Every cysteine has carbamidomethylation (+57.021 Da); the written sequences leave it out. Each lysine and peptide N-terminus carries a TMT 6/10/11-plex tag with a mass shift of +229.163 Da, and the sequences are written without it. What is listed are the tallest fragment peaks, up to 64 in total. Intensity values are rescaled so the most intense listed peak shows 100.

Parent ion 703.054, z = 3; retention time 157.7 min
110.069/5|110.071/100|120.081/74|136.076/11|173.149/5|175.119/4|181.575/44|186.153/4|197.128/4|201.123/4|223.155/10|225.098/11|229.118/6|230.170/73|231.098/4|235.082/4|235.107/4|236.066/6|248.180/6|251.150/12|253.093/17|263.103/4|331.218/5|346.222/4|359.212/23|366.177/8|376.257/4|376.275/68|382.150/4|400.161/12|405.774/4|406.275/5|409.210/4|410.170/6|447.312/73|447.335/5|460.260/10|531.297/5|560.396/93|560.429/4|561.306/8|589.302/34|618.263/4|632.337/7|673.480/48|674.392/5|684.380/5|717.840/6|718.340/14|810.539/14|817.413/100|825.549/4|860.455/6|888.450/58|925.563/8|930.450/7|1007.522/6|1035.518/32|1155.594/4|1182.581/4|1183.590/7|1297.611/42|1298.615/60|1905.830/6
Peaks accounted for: y1 at 376.275, y2 at 447.312, y3 at 560.396, y4 at 673.480, y5 at 810.539, y5 2+ at 405.774, y6 at 925.563, b1 at 359.212, b2 at 460.260, b3 at 589.302, b5 at 817.413, b6 at 888.450, b7 at 1035.518, b8 at 1182.581, b9 at 1297.611, b10 2+ at 717.840, b4-H2O at 684.380, a1 at 331.218, a3 at 561.306, a6 at 860.455, a7 at 1007.522, internal LD-CO at 201.123, internal HL-CO at 223.155, internal DH-CO at 225.098, internal LD at 229.118, internal TE at 231.098, internal FD-CO at 235.107, internal HL at 251.150, internal DH at 253.093, internal FD at 263.103, internal DHL at 366.177, internal FDH at 400.161, internal FFD at 410.170, H immonium at 110.071, F immonium at 120.081, tag ion at 230.170, b9 isotope at 1298.615
Putative peptide: ETELDAFFDHLLAK
Estimated probability: 99%
PTMs: only the fixed ones
Monoisotopic mass: 2106.1403 Da
Explained intensity: 85%
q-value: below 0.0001
Protein match: Secretagogin (Scgn, Q91WD9)
Location: 34-47
Species: Mus musculus

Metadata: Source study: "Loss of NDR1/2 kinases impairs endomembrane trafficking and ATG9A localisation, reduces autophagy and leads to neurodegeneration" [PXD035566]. Organism(s): Mus musculus. Sample conditions: strain: C57BL/6J background; material: hippocampus; time: postnatal day 20; extract: total proteome (phospho-enrichment flow-through), high-pH reversed-phase fraction; tmt mix: 5 control and 5 Ndr1/2 double knockout hippocampi; fraction: high-pH fraction 4. Proteins were subjected to digestion with trypsin. These are HCD spectra acquired on Orbitrap Eclipse.